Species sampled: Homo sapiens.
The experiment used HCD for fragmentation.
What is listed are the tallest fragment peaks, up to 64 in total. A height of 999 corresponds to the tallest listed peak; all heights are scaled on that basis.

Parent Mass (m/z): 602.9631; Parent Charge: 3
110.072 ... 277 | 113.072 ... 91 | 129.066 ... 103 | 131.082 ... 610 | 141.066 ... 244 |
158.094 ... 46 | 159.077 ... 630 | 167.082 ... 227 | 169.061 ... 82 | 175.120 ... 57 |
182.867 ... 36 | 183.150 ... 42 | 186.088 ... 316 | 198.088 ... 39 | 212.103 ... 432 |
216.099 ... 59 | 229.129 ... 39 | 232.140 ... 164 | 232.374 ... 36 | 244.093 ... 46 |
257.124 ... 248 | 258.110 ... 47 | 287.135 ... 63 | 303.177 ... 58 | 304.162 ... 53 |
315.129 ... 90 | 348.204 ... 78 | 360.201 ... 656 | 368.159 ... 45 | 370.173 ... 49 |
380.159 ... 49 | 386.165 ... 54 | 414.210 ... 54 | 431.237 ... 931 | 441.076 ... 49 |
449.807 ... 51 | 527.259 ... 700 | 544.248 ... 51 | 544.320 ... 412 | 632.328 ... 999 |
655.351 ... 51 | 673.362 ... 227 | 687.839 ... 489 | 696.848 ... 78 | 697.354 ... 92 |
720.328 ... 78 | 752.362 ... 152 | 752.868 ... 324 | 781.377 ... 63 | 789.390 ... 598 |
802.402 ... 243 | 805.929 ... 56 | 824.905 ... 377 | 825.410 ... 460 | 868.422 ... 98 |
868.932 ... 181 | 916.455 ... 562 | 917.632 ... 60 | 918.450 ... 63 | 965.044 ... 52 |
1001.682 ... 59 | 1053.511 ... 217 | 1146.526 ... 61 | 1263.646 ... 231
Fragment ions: {"175.120": "y1", "232.140": "y2", "303.177": "y3", "360.201": "y4", "431.237": "y5", "544.320": "y6", "673.362": "y7", "802.402": "y8", "916.455": "y9", "1053.511": "y10", "527.259": "y10++", "1263.646": "y12", "632.328": "y12++", "696.848": "y13++", "789.390": "y15++", "824.905": "y16++", "868.422": "y17++", "159.077": "b2", "287.135": "b4", "158.094": "y1-NH3", "414.210": "y5-NH3", "655.351": "y7-H2O", "687.839": "y13-H2O++", "752.362": "y14-NH3++", "141.066": "b2-H2O", "212.103": "b3-H2O", "131.082": "a2", "129.066": "int. AG", "186.088": "int. GQ", "198.088": "int. SAG-H2O", "216.099": "int. SAG", "244.093": "int. NE", "257.124": "int. AGQ", "258.110": "int. QE", "315.129": "int. GQE", "348.204": "int. PLH", "386.165": "int. AGQE", "720.328": "int. PLHNEE", "110.072": "Imm-H", "697.354": "y13++ M+1", "825.410": "y16++ M+1"}
Sequence: ASAGQEPLHNEELAGAGR (confidence 99%)
PTMs: none; Monoisotopic mass: 1805.8656 Da; Intensity explained: 86%; Backbone bonds with an ion: 16 of 17; Precursor neutral mass: 1805.867 Da; Stretches of unproven order: P7-L8